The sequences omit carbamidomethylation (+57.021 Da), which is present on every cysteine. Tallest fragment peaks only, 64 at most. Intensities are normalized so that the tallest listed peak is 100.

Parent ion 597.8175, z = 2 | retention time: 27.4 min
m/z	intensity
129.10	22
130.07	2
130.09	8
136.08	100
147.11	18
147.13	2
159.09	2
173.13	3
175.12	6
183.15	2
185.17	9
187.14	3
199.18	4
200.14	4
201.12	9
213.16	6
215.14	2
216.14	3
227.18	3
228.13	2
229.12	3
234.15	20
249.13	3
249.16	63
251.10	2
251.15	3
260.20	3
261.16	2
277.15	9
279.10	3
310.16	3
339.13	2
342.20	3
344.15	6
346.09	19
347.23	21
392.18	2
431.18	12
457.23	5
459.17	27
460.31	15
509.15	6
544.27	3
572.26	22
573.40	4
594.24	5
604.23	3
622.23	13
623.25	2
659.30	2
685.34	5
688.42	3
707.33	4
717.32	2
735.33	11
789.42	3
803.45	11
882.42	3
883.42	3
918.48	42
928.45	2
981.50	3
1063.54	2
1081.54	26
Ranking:
#1 IYDDDIIISK, probability 99%
PTMs: none | Formula: C54H87N11O19 | Calculated monoisotopic mass: 1193.6180 Da | Mass error: +2.1 ppm | Intensity explained: 81% | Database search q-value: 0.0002 | Order taken from the database: none
Fragment ions: y1-H2O+ = 129.10, y1-NH3+ = 130.09, imm Y = 136.08, y1+ = 147.11, IS-CO internal = 173.13, II-CO internal = 199.18, IS internal = 201.12, y2-H2O+ = 216.14, II internal = 227.18, DI internal = 229.12, y2+ = 234.15, a2+ = 249.16, YD-CO internal = 251.10, b2+ = 277.15, YD internal = 279.10, DII internal = 342.20, DDI internal = 344.15, DDD internal = 346.09, y3+ = 347.23, b3+ = 392.18, DDII internal = 457.23, DDDI internal = 459.17, y4+ = 460.31, YDDD internal = 509.15, y5+ = 573.40, a5+ = 594.24, b5-H2O+ = 604.23, b5+ = 622.23, y6+ = 688.42, a6+ = 707.33, b6-H2O+ = 717.32, b6+ = 735.33, y7+ = 803.45, y8+ = 918.48, y9-H2O+ = 1063.54, y9+ = 1081.54

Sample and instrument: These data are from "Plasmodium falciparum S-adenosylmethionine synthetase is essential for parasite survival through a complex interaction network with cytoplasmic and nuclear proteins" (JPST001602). The sample: organism: Plasmodium falciparum; strain: NF54; extract: streptavidin pull-down of biotinylated proteins; method: nanoLC-MS/MS Orbitrap Exploris 480 DDA positive mode. Digested with trypsin. Ion dissociation was performed by HCD.